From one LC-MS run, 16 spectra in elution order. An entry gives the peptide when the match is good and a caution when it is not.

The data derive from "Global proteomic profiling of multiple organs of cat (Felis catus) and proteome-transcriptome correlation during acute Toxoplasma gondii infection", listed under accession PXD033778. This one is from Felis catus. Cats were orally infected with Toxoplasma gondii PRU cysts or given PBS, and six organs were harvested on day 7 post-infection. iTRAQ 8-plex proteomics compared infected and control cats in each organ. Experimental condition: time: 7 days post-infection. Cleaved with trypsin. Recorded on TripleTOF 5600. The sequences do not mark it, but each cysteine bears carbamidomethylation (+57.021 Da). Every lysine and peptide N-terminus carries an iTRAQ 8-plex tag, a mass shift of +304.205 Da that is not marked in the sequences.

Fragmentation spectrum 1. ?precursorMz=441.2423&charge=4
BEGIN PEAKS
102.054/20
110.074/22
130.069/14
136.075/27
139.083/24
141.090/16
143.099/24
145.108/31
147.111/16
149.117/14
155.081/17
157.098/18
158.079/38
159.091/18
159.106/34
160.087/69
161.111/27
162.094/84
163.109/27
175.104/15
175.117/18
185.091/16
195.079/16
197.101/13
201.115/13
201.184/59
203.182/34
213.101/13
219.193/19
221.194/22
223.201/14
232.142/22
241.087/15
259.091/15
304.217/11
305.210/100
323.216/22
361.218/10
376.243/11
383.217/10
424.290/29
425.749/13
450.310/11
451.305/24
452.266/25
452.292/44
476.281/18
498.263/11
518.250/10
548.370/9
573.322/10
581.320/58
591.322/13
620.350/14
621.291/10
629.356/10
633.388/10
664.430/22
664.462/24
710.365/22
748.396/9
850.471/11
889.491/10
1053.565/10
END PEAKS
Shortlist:
1) FEETTADGRK (uncertain, 45%)
What each peak is: {"305.210": "tag ion", "581.320": "b2", "424.290": "a1", "664.430": "y3", "710.365": "b3", "102.054": "Imm-E", "476.281": "y6^2", "425.749": "y5^2", "591.322": "y8^2", "304.217": "y2^2"}

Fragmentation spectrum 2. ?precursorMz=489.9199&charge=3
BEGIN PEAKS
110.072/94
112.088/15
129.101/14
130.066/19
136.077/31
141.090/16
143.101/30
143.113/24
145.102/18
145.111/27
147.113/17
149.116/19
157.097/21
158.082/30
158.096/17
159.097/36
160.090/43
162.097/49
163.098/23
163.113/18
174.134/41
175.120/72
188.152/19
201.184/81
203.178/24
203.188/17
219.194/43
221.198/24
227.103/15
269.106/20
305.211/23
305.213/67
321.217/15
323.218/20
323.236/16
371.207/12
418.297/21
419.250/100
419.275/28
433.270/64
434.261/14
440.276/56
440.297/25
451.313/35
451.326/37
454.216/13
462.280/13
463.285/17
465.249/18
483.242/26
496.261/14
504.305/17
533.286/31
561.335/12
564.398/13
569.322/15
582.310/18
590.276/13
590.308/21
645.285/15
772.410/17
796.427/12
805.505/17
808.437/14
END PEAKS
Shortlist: no confident match

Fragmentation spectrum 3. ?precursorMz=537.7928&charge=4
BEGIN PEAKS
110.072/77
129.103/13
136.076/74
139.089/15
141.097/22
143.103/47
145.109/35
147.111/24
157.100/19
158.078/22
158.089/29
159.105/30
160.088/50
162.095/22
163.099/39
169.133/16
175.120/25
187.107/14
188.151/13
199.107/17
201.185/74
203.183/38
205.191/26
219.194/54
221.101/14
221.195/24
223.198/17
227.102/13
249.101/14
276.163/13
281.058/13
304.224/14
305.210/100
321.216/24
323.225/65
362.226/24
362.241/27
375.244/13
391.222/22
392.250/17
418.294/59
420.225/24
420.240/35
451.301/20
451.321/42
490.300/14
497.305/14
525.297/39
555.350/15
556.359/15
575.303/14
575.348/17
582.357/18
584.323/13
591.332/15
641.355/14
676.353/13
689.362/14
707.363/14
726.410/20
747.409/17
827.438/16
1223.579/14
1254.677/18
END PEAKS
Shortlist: no peptide assigned

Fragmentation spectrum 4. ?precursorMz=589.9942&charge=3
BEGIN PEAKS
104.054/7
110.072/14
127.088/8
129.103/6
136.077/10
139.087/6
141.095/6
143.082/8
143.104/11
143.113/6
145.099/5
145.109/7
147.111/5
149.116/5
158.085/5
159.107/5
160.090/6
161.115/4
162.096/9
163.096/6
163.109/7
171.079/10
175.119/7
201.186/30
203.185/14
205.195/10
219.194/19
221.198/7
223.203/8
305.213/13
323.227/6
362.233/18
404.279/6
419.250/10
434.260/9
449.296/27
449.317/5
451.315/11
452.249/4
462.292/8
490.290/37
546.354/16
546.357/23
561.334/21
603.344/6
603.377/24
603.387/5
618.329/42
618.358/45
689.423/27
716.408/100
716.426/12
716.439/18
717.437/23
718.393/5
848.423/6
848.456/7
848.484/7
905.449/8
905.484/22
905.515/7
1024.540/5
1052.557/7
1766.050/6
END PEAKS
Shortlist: no reliable match

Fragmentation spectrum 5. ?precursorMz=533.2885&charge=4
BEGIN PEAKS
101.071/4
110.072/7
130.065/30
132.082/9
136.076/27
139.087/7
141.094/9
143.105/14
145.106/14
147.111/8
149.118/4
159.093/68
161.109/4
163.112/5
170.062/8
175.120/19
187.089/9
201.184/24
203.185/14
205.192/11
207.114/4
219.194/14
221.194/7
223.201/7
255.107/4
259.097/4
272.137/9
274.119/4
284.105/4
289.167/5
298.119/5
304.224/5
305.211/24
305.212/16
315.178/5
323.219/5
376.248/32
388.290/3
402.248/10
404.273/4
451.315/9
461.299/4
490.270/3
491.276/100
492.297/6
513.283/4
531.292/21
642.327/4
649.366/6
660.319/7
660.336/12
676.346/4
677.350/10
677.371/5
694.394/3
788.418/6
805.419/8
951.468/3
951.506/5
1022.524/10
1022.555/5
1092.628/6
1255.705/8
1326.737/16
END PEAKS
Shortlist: unassigned

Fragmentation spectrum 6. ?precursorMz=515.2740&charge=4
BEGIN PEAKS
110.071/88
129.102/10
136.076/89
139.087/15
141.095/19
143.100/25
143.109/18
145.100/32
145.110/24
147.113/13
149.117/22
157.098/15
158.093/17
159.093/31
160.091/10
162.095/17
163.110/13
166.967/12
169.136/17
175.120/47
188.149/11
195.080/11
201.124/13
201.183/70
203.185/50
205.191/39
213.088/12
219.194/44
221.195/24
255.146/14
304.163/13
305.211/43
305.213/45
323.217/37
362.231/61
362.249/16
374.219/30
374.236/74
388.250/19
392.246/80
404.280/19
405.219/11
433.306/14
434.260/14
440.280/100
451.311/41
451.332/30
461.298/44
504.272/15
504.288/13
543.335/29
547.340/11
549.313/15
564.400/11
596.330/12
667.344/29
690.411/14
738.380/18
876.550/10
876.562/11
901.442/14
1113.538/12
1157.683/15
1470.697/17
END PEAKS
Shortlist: no reliable match

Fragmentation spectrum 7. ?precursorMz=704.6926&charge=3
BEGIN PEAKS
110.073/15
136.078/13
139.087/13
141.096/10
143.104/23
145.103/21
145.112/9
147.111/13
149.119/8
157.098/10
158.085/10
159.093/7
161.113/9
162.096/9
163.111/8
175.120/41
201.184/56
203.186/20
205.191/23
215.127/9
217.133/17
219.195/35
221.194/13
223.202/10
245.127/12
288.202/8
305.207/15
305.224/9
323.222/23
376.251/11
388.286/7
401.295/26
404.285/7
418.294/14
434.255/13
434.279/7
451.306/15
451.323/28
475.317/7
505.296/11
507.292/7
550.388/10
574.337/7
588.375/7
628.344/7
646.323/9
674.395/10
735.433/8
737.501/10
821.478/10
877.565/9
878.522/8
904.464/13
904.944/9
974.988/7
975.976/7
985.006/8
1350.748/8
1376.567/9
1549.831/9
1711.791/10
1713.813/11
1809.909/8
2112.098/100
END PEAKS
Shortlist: no confident match

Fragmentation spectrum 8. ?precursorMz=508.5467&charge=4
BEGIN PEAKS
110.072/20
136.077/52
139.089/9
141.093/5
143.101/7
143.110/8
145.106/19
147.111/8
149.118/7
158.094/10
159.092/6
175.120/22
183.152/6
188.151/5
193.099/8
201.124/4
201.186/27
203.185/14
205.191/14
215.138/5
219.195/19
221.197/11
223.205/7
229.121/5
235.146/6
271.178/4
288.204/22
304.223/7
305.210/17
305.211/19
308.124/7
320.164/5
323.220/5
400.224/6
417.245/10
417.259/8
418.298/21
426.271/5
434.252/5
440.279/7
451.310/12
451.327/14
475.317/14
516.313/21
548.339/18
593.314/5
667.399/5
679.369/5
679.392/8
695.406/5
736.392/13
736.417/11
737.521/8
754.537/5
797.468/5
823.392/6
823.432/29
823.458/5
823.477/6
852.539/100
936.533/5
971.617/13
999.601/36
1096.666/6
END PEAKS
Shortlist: no confident match

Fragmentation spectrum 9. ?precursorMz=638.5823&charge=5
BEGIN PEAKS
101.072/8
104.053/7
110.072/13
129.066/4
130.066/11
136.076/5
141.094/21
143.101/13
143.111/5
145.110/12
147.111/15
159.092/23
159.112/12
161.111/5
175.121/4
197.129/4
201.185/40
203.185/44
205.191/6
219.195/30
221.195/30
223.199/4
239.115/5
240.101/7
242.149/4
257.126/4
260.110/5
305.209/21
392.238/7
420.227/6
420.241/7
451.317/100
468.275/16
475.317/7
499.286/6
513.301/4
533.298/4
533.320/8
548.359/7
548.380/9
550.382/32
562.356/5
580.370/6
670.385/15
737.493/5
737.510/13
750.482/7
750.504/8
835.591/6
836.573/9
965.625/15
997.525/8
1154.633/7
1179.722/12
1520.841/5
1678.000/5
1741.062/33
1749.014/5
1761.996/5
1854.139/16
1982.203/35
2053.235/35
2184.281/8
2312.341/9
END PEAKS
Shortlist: no reliable match

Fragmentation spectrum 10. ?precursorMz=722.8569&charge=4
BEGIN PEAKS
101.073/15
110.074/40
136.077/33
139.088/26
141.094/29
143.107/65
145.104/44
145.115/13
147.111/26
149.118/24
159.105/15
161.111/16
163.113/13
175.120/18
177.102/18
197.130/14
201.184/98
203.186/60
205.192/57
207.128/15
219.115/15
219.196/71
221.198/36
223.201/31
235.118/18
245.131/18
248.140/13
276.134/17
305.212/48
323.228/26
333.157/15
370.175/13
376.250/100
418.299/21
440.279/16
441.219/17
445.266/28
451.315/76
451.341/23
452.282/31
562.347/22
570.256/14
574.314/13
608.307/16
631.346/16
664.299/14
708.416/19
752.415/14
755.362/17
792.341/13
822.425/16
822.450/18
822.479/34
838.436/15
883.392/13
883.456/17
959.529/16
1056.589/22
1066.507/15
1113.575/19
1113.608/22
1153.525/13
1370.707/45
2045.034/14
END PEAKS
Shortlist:
1) VGLAADGPAPPEEEEGEGGGEAGGK (outside chance, 25%)
2) QSCNSGQMANYYSKSQLASR (outside chance, 5%)
What each peak is (first sequence): {"451.315": "y1", "305.212": "tag ion", "1056.589": "b9", "822.450": "y6", "755.362": "y13^2"}

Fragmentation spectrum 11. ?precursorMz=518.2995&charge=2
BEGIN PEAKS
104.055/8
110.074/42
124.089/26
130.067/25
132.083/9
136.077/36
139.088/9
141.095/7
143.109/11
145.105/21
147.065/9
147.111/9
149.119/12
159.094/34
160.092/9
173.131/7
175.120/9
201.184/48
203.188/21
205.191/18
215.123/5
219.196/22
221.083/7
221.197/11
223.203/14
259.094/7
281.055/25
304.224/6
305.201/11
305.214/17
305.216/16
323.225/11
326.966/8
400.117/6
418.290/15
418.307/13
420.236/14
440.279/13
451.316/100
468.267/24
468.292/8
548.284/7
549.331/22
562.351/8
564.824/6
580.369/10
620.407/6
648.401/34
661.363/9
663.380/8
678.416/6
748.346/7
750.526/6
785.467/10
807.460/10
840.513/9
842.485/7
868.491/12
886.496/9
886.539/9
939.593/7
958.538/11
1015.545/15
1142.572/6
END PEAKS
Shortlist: none found

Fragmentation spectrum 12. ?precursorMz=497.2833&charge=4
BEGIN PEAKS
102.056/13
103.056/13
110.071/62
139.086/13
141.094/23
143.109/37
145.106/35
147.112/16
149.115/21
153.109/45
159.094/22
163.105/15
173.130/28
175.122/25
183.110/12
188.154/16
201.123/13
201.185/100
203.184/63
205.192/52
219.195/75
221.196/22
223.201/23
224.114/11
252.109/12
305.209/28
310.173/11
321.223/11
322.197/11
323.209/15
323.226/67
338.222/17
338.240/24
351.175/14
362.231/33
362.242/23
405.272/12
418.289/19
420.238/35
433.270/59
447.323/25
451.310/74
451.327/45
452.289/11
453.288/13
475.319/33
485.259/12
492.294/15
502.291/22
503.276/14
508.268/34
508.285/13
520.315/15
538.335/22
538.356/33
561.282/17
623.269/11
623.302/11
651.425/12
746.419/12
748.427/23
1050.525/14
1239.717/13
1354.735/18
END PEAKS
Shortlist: no confident match

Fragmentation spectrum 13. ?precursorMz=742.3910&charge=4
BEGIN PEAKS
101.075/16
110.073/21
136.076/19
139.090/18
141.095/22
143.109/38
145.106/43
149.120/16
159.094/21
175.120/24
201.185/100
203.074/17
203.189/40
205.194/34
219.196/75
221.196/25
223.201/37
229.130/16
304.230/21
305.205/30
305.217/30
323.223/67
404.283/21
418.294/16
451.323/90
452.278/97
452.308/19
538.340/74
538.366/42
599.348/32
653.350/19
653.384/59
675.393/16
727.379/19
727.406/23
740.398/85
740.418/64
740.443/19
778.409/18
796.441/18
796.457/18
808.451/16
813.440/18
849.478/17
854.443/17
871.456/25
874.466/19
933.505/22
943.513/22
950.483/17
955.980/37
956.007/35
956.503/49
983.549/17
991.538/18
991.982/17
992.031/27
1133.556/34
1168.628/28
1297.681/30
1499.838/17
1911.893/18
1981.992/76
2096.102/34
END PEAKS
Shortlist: not identified

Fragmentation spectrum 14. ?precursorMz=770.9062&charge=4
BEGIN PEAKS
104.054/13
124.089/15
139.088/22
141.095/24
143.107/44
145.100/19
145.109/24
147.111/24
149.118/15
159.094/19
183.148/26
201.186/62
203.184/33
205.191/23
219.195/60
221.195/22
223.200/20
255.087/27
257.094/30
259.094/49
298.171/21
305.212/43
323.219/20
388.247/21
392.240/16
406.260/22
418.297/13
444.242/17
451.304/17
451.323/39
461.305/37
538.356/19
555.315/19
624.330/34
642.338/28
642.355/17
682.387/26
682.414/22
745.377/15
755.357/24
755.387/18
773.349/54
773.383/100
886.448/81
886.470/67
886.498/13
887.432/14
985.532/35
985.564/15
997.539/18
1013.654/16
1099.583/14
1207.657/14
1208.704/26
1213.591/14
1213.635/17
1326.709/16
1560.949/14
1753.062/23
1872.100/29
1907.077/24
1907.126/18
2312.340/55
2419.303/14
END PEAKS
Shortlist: no confident match

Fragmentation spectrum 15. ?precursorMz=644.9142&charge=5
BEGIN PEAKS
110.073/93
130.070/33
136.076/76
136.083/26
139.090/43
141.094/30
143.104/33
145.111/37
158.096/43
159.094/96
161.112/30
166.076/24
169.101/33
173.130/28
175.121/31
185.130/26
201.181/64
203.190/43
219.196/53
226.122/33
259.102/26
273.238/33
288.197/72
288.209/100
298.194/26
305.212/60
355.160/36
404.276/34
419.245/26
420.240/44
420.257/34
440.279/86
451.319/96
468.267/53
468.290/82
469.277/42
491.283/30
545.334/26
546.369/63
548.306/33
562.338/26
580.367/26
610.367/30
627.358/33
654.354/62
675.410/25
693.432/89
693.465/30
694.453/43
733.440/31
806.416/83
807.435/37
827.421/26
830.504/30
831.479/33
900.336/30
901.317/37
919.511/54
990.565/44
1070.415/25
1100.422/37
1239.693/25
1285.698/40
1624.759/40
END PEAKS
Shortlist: unidentified

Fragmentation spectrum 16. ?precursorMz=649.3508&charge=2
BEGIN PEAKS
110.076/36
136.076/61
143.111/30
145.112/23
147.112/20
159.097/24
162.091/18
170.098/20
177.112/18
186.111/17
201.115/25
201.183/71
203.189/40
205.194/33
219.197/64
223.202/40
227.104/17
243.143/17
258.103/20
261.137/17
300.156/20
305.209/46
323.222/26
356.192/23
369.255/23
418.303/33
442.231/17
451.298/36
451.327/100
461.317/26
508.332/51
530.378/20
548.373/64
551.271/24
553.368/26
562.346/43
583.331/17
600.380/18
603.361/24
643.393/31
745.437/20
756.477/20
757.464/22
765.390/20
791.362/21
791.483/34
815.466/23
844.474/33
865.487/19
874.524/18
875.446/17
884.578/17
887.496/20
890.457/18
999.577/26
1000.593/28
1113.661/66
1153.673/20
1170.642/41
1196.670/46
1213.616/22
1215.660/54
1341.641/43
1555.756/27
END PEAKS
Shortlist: no reliable match